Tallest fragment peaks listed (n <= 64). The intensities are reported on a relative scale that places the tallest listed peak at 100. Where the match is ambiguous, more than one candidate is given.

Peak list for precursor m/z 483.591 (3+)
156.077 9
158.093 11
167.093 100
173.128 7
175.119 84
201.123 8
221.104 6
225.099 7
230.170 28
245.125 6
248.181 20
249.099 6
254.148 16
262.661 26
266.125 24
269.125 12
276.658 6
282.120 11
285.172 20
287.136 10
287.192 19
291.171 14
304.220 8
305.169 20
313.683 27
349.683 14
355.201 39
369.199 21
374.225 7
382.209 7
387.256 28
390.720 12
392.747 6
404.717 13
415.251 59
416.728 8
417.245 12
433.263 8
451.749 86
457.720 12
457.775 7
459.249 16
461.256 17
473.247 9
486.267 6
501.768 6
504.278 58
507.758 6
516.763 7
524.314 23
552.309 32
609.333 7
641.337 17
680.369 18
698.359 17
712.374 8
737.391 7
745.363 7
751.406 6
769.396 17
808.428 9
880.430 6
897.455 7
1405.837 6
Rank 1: [+229.1629]-GQHQAH[+57.0215]SLER
Estimated confidence: favoured
Neutral mass: 1447.751 Da
Fragment annotation: 175.12 y1; 417.25 y3; 504.28 y4; 698.36 y5; 349.68 y5^2+; 769.40 y6; 897.46 y7; 287.19 b1; 415.25 b2; 552.31 b3; 276.66 b3^2+; 680.37 b4; 751.41 b5; 473.25 b6^2+; 516.76 b7^2+; 158.09 y1-17; 287.14 y2-17; 486.27 y4-18; 880.43 y7-17; 507.76 b7-18^2+; 387.26 a2; 524.31 a3; 230.17 whole tag

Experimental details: The sample was prepared from Mus musculus. The proteins underwent trypsin digestion. MS instrument: Orbitrap Fusion Lumos.